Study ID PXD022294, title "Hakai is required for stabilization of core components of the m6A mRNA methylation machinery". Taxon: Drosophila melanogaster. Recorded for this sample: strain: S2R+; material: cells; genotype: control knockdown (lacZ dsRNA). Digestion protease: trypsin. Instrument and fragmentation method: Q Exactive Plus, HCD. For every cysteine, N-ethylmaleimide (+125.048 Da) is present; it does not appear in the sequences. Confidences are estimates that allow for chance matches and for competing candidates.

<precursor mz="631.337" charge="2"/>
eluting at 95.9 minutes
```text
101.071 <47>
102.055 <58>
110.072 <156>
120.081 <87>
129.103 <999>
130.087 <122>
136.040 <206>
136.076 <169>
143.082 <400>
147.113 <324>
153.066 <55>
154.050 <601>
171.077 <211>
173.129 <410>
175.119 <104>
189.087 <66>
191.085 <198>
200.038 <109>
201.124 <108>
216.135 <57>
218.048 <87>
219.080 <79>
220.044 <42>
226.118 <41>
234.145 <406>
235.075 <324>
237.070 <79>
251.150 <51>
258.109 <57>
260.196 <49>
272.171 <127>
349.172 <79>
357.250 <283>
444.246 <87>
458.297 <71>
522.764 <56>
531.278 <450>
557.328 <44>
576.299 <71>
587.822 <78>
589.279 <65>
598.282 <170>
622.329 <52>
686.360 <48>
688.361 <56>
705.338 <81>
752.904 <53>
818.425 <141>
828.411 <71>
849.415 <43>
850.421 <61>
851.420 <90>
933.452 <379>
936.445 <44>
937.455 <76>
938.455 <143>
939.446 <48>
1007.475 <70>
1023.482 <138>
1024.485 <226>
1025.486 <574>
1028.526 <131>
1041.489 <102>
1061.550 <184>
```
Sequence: SLKDLENLDSK (prob. 99%)
Calculated monoisotopic mass: 1260.6561 Da
Explained intensity: 43%
Bonds covered: 9 of 10
Source protein: Endoplasmic reticulum protein 44, isoform A (ERp44, Q95TL8)
Protein positions: 153-163
Species: Drosophila melanogaster
Measured neutral mass: 1260.659 Da
Stretches of unproven order: N7-L8
What each peak is:
129.103	y1-H2O
531.278	y9²⁺
173.129	a2
234.145	y2
933.452	y8
147.113	y1
1061.550	y9
818.425	y7
1028.526	b9
130.087	y1-NH3
201.124	b2
444.246	b4
705.338	y6
349.172	y3
587.822	y10²⁺
576.299	y5
102.055	E immonium
216.135	y2-H2O
522.764	y9-NH3²⁺
622.329	prec-H2O²⁺
557.328	b5